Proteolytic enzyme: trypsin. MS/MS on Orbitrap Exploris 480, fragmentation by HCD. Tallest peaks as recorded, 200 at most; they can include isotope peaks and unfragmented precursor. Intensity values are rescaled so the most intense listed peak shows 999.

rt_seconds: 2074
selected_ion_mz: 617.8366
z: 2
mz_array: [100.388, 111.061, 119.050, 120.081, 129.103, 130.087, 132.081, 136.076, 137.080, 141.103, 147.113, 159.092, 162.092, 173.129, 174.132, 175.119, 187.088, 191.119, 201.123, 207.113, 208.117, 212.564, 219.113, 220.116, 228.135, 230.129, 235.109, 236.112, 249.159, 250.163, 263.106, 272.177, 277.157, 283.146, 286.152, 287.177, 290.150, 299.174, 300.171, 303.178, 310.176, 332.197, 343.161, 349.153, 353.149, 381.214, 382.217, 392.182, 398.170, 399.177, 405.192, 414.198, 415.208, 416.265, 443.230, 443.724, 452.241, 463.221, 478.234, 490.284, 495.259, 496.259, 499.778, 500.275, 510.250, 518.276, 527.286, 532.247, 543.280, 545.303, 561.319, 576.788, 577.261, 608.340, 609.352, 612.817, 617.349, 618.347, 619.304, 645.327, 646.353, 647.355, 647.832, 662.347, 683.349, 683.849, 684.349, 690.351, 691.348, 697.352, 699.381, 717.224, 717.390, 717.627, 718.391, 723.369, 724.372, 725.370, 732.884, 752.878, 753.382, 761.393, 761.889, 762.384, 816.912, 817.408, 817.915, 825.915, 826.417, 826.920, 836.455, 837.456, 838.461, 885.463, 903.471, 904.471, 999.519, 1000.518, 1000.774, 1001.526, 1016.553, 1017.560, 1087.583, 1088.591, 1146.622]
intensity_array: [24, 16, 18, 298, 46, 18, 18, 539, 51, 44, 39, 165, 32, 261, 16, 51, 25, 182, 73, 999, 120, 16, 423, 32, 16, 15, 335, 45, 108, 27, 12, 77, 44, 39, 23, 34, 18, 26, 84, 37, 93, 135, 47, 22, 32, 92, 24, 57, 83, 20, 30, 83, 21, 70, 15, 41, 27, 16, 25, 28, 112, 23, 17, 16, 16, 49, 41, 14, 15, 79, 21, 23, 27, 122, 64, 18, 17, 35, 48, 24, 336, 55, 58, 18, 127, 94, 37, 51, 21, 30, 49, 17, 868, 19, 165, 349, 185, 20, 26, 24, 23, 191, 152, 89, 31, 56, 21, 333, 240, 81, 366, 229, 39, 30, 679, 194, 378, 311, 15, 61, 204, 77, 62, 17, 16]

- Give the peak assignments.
  F immonium: 120.081
W immonium: 159.092
y1: 175.119
a2: 191.119
b2: 219.113
b2 M+1: 220.116
internal LW-28: 272.177
y2-17: 286.152
internal LW: 300.171
y2: 303.178
b3: 332.197
y3: 416.265
y7-18^2: 443.230
y7-17^2: 443.724
y7^2: 452.241
a4: 490.284
y8-18^2: 499.778
y8-18^2 M+1: 500.275
b4: 518.276
y4: 545.303
y5: 646.353
y5 M+1: 647.355
y6-18: 699.381
y6: 717.390
y6 M+1: 718.391
y7-18: 885.463
y7: 903.471
y7 M+1: 904.471
y8-17: 999.519
y8-17 M+1: 1000.518
y8-17 M+2: 1001.526
y8: 1016.553
y8 M+1: 1017.560
y9: 1087.583
y9 M+1: 1088.591

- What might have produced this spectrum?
  FALWATEIQR
Estimated confidence: very strong, 99%
Runners-up: none close

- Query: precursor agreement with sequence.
  The theoretical m/z is 617.8326, which gives an error of +6.5 ppm.

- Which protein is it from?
  Adenylosuccinate lyase (purB, Q6LYM0, Methanococcus maripaludis), residues 163 to 172.

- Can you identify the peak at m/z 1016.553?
  The ion observed at m/z 1016.553 is y8. It represents the last 8 residues (LWATEIQR), charge 1+.

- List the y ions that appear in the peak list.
  y1, y2, y3, y4, y5, y6, y7, y8 and y9.